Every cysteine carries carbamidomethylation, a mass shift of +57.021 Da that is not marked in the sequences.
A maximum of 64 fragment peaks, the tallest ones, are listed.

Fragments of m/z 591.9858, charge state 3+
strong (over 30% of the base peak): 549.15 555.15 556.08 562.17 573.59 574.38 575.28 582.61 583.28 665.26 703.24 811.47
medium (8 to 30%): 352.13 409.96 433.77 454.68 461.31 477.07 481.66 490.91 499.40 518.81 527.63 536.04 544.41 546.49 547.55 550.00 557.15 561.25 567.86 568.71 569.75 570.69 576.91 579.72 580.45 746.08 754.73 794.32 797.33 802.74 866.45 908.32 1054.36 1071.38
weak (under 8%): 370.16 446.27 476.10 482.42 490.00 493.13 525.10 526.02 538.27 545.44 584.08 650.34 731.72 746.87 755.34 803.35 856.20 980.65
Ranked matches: {"R(+6)GPCIIYNEDNGIIK(+6)": "almost certain"}
Elemental formula: C64[13C]12H124N22O24S
Explained intensity: 28%
Bonds covered: 7 of 14
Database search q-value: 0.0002
Protein: Large ribosomal subunit protein uL4 (Rpl4, Q9D8E6)
Taxon: Mus musculus
Order not shown by the fragments: R1-C4, D10-I13
Peaks accounted for:
665.26 → y6
794.32 → y7
908.32 → y8
454.68 → y8++
1071.38 → y9
536.04 → y9++
477.07 → b4
703.24 → b6
352.13 → b6++
866.45 → b7
433.77 → b7++
490.91 → b8++
555.15 → b9++
754.73 → b13++
811.47 → b14++
481.66 → b8-H2O++

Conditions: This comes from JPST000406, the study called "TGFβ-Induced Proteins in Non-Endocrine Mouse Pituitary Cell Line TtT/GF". This one is from Mus musculus. Sample details: strain: TtT/GF; material: cultured cells; silac mix: vehicle (light) and SB431542 TGFβ receptor I inhibitor (heavy); fraction: fraction 10. The proteins had been digested by trypsin. The peptides were measured on LTQ Orbitrap. The fragment scans are low resolution (about ±0.5 m/z).